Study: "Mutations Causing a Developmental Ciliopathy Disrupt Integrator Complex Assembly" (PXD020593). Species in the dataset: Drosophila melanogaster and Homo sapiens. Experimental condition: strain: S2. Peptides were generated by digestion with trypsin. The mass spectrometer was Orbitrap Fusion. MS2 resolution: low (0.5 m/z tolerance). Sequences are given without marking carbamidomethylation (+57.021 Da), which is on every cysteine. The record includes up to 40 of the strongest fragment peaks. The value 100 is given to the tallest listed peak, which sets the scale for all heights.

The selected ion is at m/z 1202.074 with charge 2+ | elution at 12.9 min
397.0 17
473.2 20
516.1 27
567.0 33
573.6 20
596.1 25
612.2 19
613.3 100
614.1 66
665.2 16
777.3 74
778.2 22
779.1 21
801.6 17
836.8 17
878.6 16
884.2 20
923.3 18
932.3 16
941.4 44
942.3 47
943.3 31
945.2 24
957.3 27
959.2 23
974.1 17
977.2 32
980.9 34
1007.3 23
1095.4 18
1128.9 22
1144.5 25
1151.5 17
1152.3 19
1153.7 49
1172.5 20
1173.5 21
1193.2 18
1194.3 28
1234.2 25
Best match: RGLGGGDGSAEPGVHDQNPEGLQR (confidence 90%)
Source protein: Y-box protein (yps, O46173)
Fragment ions:
397.0 17 ?
473.2 20 y4
516.1 27 ?
567.0 33 ?
573.6 20 ?
596.1 25 b7-NH3
612.2 19 ?
613.3 100 b7
614.1 66 ?
665.2 16 ?
777.3 74 ?
778.2 22 ?
779.1 21 ?
801.6 17 ?
836.8 17 ?
878.6 16 ?
884.2 20 ?
923.3 18 ?
932.3 16 ?
941.4 44 y8
942.3 47 ?
943.3 31 ?
945.2 24 ?
957.3 27 b11
959.2 23 ?
974.1 17 ?
977.2 32 ?
980.9 34 ?
1007.3 23 ?
1095.4 18 y22^2
1128.9 22 ?
1144.5 25 ?
1151.5 17 ?
1152.3 19 ?
1153.7 49 ?
1172.5 20 ?
1173.5 21 ?
1193.2 18 precursor-H2O^2
1194.3 28 ?
1234.2 25 ?